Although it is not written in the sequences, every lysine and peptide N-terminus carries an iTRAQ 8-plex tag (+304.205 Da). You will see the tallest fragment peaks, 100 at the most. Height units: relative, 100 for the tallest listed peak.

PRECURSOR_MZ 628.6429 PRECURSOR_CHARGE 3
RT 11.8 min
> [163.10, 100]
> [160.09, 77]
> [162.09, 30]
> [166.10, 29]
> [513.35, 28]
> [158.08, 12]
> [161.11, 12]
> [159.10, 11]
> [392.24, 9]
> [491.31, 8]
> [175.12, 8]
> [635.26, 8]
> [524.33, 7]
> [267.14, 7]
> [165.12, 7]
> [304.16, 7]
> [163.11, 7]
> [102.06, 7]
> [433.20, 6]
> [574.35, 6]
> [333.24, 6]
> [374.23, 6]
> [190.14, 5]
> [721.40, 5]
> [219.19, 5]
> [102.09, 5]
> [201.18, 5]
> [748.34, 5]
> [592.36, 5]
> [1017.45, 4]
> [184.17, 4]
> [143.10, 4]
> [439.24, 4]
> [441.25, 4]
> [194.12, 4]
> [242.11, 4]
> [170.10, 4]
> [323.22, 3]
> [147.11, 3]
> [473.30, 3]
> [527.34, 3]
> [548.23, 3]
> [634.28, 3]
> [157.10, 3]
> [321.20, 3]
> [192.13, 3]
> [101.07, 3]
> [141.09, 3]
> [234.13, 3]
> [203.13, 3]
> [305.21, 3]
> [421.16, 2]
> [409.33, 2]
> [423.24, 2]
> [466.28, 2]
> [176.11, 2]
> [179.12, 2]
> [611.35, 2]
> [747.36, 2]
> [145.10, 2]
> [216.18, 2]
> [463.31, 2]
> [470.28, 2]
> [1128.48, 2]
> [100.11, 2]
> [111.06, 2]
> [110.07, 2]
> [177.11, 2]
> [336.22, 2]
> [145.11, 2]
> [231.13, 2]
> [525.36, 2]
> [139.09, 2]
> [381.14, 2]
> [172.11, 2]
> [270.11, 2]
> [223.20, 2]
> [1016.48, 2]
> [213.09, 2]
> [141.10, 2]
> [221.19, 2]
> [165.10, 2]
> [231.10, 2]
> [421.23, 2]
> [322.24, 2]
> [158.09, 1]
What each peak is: 392.24 = b1+, 491.31 = b2+, 175.12 = y1+, 635.26 = y5+, 304.16 = y2+, 102.06 = Imm-E, 433.20 = y3+, 574.35 = b3-H2O+, 721.40 = b4+, 748.34 = y6+, 592.36 = b3+, 1017.45 = y9-H2O+, 473.30 = b2-H2O+, 548.23 = y4+, 101.07 = Imm-Q, 305.21 = tag ion, 463.31 = a2+, 158.09 = y1-NH3+
Candidate: SVTEQGTELSN(deam)EER
Confidence: 90%
Modifications: deamidation on N11; Intensity explained: 16%; Protein: Tyrosine 3-monooxygenase/tryptophan 5-monooxygenase activation protein beta (A0A3Q1EXP1); Protein's organism: Acanthochromis polyacanthus

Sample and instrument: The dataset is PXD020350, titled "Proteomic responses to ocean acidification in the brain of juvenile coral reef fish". This one is from Acanthochromis polyacanthus. Recorded for this sample: material: whole brain; time: juvenile, 5 weeks old; extract: protein, tryptic peptides, SCX fractionated; mixed channels: control and elevated CO2 (short-term, long-term, inter-generational) for sensitive and tolerant parental phenotypes. The protease here was trypsin. MS instrument: Q Exactive HF.